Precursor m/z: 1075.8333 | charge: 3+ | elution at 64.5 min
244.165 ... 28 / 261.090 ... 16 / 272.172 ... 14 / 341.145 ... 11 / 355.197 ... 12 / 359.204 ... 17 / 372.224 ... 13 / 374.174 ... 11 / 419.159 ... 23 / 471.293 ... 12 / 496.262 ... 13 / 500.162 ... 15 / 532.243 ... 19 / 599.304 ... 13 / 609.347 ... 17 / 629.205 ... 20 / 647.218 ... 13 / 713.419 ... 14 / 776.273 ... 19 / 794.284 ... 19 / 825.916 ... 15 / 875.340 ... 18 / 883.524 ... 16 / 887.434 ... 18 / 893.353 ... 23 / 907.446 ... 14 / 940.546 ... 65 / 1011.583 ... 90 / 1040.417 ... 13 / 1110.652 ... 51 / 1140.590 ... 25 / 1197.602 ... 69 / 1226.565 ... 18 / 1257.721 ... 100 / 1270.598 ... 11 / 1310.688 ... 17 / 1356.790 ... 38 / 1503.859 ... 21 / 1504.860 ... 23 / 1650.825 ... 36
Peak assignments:
ion	m/z
y2	272.172
y3	359.204
y4	496.262
y5	609.347
y7	887.434
y10	1140.590
y11	1197.602
y11^2+	599.304
y12	1310.688
y15	1650.825
y15^2+	825.916
y16^2+	907.446
y22^2+	1226.565
b4	419.159
b5	532.243
PNE internal	341.145
MEL internal	374.174
Ranking:
#1 SAMELLEGFGDFDYPNEIGPGVYDIHSPR (90%)
Mods: none; Mass error: +0.6 ppm; Bonds covered: 13 of 28; Order not fixed by the main ion series: S1-E4, L6-E7, G8-D13, P15-E17, P20-V22, Y23-D24, P28-R29

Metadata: The sample is from Cupriavidus necator H16. Proteins were subjected to digestion with trypsin. Tandem mass spectra were obtained on Q Exactive HF by means of HCD fragmentation.